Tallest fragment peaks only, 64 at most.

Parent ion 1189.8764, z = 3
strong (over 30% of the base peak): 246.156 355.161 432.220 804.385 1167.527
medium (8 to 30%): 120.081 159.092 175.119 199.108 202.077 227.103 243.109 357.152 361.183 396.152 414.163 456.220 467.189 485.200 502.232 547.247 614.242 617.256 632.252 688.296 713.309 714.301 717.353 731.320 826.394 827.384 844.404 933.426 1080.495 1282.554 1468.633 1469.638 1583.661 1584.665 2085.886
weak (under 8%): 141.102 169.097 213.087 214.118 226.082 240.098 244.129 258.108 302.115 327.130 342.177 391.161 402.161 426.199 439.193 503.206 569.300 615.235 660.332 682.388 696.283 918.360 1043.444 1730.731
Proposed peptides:
  ETNSAEVLLNQNVAPEQFDWDSFESGLDADAR: 99%
PTMs: none | Formula: C153H227N41O58 | Monoisotopic mass: 3566.6074 Da | Matched intensity: 87% | Cleavages seen: 19 of 31 | Measured neutral mass: 3566.607 Da
Peak annotations: imm. F = 120.081 | internal-AP-CO = 141.102 | imm. W = 159.092 | internal-AP = 169.097 | y1 = 175.119 | internal-PE-CO = 199.108 | b2-H2O = 213.087 | internal-NV = 214.118 | internal-PE = 227.103 | internal-EQ-H2O = 240.098 | internal-NQ = 243.109 | y2 = 246.156 | internal-EQ = 258.108 | internal-DW = 302.115 | b3-H2O = 327.130 | internal-QNV = 342.177 | internal-PEQ = 355.161 | internal-NQN = 357.152 | y3 = 361.183 | internal-QFD = 391.161 | internal-NSAE = 402.161 | b4-H2O = 414.163 | internal-APEQ = 426.199 | y4 = 432.220 | internal-NQNV = 456.220 | b5-H2O = 485.200 | internal-PEQF = 502.232 | b5 = 503.206 | y5 = 547.247 | b6-H2O = 614.242 | internal-PEQFD = 617.256 | b6 = 632.252 | y6 = 660.332 | b7-H2O = 713.309 | b7-NH3 = 714.301 | y7 = 717.353 | b7 = 731.320 | y8 = 804.385 | b8-H2O = 826.394 | b8-NH3 = 827.384 | b8 = 844.404 | y9 = 933.426 | y10 = 1080.495 | y11 = 1167.527 | y12 = 1282.554 | y13 = 1468.633 | y13 isotope = 1469.638 | y14 = 1583.661 | y14 isotope = 1584.665 | y15 = 1730.731

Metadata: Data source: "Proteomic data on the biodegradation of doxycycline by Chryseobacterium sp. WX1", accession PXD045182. Source organism: Chryseobacterium sp. P567. Cells lysed in 8 M urea/1% SDS with sonication, BCA quantified, reduced, alkylated, digested; peptides TMT-labelled, pooled, fractionated by high-pH C18 UPLC; fractions analysed on Orbitrap Exploris 480. Recorded for this sample: strain: WX1; material: cells; time: 24 h; medium: doxycycline degradation medium. The protease here was trypsin. Recorded with HCD fragmentation (instrument: Orbitrap Exploris 480).